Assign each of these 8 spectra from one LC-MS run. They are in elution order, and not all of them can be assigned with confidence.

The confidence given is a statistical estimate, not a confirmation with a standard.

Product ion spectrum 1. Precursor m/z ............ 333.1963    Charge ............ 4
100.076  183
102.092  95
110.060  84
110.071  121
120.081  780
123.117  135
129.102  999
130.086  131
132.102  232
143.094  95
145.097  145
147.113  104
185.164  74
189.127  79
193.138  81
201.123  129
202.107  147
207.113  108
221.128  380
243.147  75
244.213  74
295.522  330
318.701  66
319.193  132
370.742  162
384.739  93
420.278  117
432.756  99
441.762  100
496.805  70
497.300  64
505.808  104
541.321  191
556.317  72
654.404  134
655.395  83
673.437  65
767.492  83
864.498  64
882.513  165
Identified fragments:
147.11 → y1 +K
541.32 → y4 +TRH
654.40 → y5 +L
767.49 → y6 +L
882.51 → y7 +D
441.76 → y7^2
505.81 → y8^2 +K
129.10 → y1-18
130.09 → y1-17
318.70 → y5-18^2
319.19 → y5-17^2
864.50 → y7-18
432.76 → y7-18^2
496.81 → y8-18^2
497.30 → y8-17^2
145.10 → a2
110.07 → imm. H
120.08 → imm. F
Peptide call: ATFKDLLTRHK
Reliability: 99%
Theoretical neutral mass: 1328.7565 Da
Matched intensity: 55%
Observed mass: 1328.756 Da

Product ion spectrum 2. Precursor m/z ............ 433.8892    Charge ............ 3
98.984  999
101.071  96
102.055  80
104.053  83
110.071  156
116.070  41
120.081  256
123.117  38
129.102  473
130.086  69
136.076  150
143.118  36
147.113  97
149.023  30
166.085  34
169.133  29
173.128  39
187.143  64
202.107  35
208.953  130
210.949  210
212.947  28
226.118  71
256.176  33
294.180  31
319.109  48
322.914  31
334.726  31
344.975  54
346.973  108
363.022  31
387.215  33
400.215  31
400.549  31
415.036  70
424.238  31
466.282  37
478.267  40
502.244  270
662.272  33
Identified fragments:
166.09 → y1 +F
294.18 → y2 +K
256.18 → b2 +RV
387.22 → b3 +M
502.24 → b4 +D
101.07 → imm. Q
104.05 → imm. M
136.08 → imm. Y
Peptide call: RVMDVQYNKF
Reliability: 98%
Theoretical neutral mass: 1298.6441 Da
Matched intensity: 17%
Observed mass: 1298.646 Da

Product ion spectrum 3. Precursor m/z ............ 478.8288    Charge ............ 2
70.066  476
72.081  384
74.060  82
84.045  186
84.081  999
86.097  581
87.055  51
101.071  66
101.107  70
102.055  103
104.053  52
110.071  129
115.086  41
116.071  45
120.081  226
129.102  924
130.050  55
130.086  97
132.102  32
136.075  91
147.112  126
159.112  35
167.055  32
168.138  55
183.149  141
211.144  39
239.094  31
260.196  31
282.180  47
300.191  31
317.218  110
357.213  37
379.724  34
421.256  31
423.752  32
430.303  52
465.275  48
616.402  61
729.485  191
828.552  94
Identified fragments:
147.11 → y1 +K
260.20 → y2 +L
317.22 → y3 +G
430.30 → y4 +I
616.40 → y6 +SV
729.49 → y7 +L
828.55 → y8 +V
129.10 → y1-18
130.09 → y1-17
300.19 → y3-17
211.14 → b2-17
101.11 → a1
357.21 → internal SVIG
72.08 → imm. V
84.08 → imm. K-17
86.10 → imm. L/I
Peptide call: KVLSVIGLK
Reliability: 99%
Theoretical neutral mass: 955.6430 Da
Matched intensity: 64%
Observed mass: 955.643 Da

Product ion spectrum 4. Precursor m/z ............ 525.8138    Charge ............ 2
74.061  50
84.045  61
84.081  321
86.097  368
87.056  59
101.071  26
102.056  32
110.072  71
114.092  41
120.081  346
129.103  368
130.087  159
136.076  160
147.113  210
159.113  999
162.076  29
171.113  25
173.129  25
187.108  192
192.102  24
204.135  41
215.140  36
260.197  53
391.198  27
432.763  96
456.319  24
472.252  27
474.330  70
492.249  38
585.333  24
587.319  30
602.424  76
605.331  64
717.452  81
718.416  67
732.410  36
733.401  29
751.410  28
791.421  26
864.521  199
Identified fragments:
147.11 → y1 +K
864.52 → y8
432.76 → y8^2
187.11 → b2 +VS
605.33 → b6
129.10 → y1-18
130.09 → y1-17
587.32 → b6-18
159.11 → a2
74.06 → imm. T
84.08 → imm. K-17
86.10 → imm. L/I
120.08 → imm. F
Peptide call: VSIASFVTVK
Reliability: 25%
Alternatives: other, 75%
Observed mass: 1049.613 Da

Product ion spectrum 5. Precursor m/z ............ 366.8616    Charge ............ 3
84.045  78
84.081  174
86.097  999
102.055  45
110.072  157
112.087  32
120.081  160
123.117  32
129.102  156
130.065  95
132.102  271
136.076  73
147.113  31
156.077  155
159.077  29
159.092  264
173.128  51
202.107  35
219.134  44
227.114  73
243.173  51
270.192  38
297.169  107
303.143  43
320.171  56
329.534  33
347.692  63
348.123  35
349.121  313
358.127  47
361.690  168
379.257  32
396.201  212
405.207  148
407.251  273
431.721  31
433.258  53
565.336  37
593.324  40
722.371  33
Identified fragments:
132.10 → y1 +L
219.13 → y2 +S
270.19 → b2 +RI
407.25 → b3 +H
297.17 → b4^2 +W
722.37 → b5 +E
361.69 → b5^2
405.21 → b6^2 +S
396.20 → b6-18^2
431.72 → b7-18^2
379.26 → a3
159.08 → internal SA
84.05 → imm. E-18
86.10 → imm. L/I
102.06 → imm. E
110.07 → imm. H
112.09 → imm. R-17
159.09 → imm. W
Peptide call: RIHWESASL
Reliability: 99%
Theoretical neutral mass: 1097.5618 Da
Matched intensity: 62%
Observed mass: 1097.563 Da

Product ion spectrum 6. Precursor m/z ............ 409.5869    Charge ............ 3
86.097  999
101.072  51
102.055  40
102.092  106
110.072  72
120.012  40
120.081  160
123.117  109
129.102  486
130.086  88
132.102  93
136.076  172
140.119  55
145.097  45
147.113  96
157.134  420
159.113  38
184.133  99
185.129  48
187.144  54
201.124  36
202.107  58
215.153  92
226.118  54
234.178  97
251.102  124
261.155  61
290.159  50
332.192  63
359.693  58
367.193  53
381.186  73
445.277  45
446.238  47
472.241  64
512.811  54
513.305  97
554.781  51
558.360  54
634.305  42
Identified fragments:
147.11 → y1 +K
261.16 → y2 +N
332.19 → y3 +A
445.28 → y4 +L
558.36 → y5 +L
185.13 → b2 +AI
129.10 → y1-18
130.09 → y1-17
512.81 → y9-18^2
513.31 → y9-17^2
157.13 → a2
86.10 → imm. L/I
101.07 → imm. Q
Peptide call: AIQDLKLLANK
Reliability: 99%
Theoretical neutral mass: 1225.7394 Da
Matched intensity: 56%
Observed mass: 1225.739 Da

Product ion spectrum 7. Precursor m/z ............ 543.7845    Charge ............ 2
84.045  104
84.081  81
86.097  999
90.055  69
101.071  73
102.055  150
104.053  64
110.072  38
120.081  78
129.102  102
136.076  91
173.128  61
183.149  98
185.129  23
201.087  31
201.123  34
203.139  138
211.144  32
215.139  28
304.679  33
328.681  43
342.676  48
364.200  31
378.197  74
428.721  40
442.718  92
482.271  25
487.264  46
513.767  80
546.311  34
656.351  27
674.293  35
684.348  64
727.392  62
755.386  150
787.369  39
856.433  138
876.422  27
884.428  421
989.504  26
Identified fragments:
90.06 → y1 +A
203.14 → y2 +L
876.42 → y8
989.50 → y9 +L
211.14 → b2 +PL
482.27 → b4 +DR
684.35 → b6 +AM
342.68 → b6^2
755.39 → b7 +A
378.20 → b7^2
884.43 → b8 +E
442.72 → b8^2
185.13 → y2-18
183.15 → a2
656.35 → a6
727.39 → a7
856.43 → a8
201.09 → internal AE
84.05 → imm. E-18
86.10 → imm. L/I
102.06 → imm. E
104.05 → imm. M
Peptide call: PLDRAMAELA
Reliability: 99%
Theoretical neutral mass: 1085.5539 Da
Matched intensity: 75%
Observed mass: 1085.554 Da

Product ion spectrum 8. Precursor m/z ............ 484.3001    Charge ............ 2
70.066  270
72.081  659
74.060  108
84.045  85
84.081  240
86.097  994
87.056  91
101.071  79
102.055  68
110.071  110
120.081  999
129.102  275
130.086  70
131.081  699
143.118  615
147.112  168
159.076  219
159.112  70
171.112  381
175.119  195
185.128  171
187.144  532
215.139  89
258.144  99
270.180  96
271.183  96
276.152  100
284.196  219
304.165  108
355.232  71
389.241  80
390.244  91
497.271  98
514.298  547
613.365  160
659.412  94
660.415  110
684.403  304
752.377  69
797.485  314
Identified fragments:
175.12 → y1 +R
514.30 → y4 +PLE
613.37 → y5 +V
684.40 → y6 +A
797.49 → y7 +L
171.11 → b2 +AV
284.20 → b3 +L
355.23 → b4 +A
497.27 → y4-17
390.24 → y7-18^2
143.12 → a2
185.13 → internal LA
70.07 → imm. P
72.08 → imm. V
84.05 → imm. E-18
86.10 → imm. L/I
102.06 → imm. E
Peptide call: AVLAVPLER
Reliability: 99%
Theoretical neutral mass: 966.5862 Da
Matched intensity: 53%
Observed mass: 966.586 Da

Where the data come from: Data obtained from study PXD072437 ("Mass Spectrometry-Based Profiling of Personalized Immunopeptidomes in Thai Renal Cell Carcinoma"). The sample was obtained from Homo sapiens. Tissue pulverised and lysed; HLA class I complexes immunopurified with W6/32 antibody on Protein G; peptides eluted in 10% acetic acid; offline RP-HPLC into 11 pooled fractions; nano LC-MS/MS on Q Exactive, label-free. Conditions of this sample: material: kidney tumour tissue; clinical group: renal cell carcinoma; extract: HLA class I immunopeptides (W6/32 immunoprecipitation); fraction: 3. The samples were not digested with a protease. The instrument used was Q Exactive HF.